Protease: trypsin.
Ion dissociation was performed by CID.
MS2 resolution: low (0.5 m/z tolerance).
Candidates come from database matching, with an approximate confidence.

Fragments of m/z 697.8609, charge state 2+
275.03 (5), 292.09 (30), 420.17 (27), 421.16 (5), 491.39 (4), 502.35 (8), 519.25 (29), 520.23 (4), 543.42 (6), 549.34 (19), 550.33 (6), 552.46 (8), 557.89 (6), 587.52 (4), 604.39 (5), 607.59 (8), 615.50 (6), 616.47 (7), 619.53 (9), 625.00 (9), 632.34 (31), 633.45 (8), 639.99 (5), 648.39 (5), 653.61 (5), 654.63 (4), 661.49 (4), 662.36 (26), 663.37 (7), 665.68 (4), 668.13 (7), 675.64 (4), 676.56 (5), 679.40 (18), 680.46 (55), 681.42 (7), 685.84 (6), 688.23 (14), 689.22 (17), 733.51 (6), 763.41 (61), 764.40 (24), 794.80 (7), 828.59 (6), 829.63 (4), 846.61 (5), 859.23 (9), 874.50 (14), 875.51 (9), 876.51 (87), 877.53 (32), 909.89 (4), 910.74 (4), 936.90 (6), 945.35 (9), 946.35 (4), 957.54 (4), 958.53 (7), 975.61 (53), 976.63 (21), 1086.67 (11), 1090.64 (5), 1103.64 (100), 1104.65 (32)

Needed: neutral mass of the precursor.
1393.707 Da [(m/z − 1.00728) × 2].

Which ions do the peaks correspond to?
  549.34 y5
  662.36 y6
  763.41 y7
  876.51 y8
  975.61 y9
  1103.64 y10
  552.46 y10++
  616.47 y11++
  292.09 b2
  519.25 b4
  632.34 b5
  733.51 b6
  846.61 b7
  1090.64 b9
  1086.67 y10-NH3
  275.03 b2-NH3
  502.35 b4-NH3
  604.39 a5
  420.17 b3 or y4
  520.23 b4 iso1
  550.33 y5 iso1
  633.45 b5 iso1
  663.37 y6 iso1
  764.40 y7 iso1
  877.53 y8 iso1
  976.63 y9 iso1
  1104.65 y10 iso1

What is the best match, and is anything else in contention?
YQQVITLEDGTK - 0.99

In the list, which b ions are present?
b2, b4, b5, b6, b7 and b9.

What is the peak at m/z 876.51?
The ion y8 gives the peak at m/z 876.51; it corresponds to the last 8 residues (ITLEDGTK), charge 1+.